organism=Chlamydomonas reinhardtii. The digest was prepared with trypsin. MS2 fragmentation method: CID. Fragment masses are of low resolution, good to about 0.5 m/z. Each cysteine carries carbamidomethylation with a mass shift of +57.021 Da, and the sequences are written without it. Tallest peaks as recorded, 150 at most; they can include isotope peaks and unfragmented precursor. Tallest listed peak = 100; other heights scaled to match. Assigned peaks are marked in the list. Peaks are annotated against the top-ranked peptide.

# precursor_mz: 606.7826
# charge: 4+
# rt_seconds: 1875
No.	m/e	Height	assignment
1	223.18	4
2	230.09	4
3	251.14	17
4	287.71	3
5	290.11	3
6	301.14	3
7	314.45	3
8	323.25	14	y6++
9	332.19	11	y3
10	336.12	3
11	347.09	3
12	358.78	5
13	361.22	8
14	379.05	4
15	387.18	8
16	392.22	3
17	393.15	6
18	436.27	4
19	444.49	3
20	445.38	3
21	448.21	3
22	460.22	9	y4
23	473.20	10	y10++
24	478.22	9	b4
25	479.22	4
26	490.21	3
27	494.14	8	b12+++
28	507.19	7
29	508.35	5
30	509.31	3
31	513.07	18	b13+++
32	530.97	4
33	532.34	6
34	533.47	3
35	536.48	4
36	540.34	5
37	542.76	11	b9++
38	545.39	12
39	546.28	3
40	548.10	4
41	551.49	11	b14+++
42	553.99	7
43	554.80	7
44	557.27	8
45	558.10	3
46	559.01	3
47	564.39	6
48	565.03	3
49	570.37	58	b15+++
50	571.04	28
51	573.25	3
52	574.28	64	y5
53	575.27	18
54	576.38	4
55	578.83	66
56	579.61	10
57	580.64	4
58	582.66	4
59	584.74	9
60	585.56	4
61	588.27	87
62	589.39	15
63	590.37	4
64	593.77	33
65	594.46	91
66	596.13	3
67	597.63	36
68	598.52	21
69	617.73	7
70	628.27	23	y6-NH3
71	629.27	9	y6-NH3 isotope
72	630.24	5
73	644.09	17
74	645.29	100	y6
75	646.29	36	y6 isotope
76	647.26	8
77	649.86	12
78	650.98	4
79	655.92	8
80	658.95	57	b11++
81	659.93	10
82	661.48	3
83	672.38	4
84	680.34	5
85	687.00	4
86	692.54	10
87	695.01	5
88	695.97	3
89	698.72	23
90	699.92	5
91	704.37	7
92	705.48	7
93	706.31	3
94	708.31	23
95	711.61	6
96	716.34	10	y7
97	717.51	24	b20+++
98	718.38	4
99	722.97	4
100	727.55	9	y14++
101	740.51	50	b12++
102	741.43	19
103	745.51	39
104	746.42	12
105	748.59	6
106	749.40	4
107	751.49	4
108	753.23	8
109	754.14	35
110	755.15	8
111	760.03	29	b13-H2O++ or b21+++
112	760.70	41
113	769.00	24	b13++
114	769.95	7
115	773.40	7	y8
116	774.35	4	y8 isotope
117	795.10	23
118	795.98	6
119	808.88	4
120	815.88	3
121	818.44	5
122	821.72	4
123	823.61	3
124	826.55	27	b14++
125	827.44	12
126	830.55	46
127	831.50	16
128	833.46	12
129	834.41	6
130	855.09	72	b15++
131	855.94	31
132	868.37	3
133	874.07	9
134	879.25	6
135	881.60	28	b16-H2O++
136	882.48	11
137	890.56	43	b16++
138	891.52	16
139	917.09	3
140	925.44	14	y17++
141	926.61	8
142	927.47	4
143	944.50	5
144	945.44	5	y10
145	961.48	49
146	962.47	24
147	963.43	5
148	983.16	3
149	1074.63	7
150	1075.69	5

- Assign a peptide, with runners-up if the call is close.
  YKGEPHVCITMYGDGAANQGQK (confident, 99%)